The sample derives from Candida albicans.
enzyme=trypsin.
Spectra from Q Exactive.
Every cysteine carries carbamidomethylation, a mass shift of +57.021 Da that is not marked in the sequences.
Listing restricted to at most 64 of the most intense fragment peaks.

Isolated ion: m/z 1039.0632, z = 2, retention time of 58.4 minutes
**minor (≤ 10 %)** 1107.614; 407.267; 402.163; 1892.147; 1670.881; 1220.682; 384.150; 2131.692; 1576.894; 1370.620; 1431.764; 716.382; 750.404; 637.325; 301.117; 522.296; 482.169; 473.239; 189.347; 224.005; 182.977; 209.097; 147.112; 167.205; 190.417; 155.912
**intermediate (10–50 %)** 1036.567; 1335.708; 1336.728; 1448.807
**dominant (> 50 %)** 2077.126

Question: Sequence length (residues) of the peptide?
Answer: 19 residues long.

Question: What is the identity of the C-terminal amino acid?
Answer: Lysine, written K.

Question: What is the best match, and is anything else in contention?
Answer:
- ANDTVKIDLATGKIDDFIK | confident

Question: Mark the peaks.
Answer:
147.112  y1
301.117  b3
384.150  b4-H2O
402.163  b4
407.267  y3
522.296  y4
637.325  y5
716.382  y13-NH3++
750.404  y6
1036.567  y9
1107.614  y10
1220.682  y11
1335.708  y12
1431.764  y13-NH3
1448.807  y13
1576.894  y14
1670.881  b16
2077.126  precursor

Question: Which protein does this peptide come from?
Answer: Small ribosomal subunit protein eS4 (RPS42, A0A1D8PCI6), residues 156 to 174 (other genes whose proteins hold it: 1).

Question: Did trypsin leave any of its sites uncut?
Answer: 2 in total, after K6 and K13.